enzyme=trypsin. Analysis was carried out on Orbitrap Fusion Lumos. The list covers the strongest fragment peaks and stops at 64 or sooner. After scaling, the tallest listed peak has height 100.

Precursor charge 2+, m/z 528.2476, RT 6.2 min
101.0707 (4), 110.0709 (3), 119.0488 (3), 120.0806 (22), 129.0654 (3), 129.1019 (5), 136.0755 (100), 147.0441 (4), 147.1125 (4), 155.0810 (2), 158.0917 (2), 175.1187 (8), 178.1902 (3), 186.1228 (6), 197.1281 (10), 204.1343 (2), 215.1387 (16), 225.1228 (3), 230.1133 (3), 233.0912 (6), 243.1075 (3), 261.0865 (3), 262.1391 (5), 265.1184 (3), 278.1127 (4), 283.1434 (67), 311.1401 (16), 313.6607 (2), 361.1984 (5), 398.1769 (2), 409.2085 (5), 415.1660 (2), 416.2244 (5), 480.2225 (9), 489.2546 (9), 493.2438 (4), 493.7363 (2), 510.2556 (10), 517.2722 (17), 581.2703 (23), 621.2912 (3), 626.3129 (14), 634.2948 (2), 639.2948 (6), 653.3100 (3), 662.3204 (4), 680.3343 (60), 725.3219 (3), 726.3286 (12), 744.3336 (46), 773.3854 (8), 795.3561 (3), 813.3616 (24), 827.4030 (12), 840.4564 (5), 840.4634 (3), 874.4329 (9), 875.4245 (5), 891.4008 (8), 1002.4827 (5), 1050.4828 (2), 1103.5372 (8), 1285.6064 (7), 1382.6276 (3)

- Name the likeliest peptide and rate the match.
  ELSSETFDK
Assignment confidence: very strong

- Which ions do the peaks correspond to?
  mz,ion
120.08,imm(F)
129.10,y1-H2O
147.11,y1
215.14,a2
225.12,b2-H2O
262.14,y2
398.18,y7-H2O++
409.21,y3
510.26,y4
621.29,y5-H2O
639.29,y5
726.33,y6
795.36,y7-H2O
813.36,y7

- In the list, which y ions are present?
  y1, y2, y3, y4, y5, y6 and y7.

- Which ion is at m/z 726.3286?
  m/z 726.3286 represents y6, namely the last 6 residues (SETFDK), charge 1+.

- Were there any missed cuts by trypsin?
  There are none.